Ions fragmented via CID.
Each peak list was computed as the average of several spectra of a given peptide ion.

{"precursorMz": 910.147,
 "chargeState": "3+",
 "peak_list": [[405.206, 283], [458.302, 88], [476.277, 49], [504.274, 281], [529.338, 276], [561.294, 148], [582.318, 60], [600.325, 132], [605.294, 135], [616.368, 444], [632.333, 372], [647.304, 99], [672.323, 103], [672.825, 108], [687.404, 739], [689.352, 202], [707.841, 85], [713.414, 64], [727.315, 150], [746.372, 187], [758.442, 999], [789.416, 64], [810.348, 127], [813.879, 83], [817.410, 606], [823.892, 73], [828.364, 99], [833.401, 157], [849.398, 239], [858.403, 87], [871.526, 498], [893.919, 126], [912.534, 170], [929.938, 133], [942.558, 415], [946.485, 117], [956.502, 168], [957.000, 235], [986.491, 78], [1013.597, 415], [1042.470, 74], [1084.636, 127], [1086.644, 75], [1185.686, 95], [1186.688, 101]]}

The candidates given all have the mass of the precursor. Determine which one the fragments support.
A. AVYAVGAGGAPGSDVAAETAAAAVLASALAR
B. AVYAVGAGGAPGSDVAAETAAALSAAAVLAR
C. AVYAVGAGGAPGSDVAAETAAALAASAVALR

AVYAVGAGGAPGSDVAAETAAALAASAVALR, choice C.

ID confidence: 99%
Peak labels:
405.206	b4
458.302	y4
476.277	a5
504.274	b5
529.338	y5
561.294	b6
616.368	y6
632.333	b7
687.404	y7
689.352	b8
746.372	b9
758.442	y8
789.416	a10
817.410	b10
871.526	y9
942.558	y10
956.502	y21++
957.000	y21++ M+1
1013.597	y11
1084.636	y12
1185.686	y13
1186.688	y13 M+1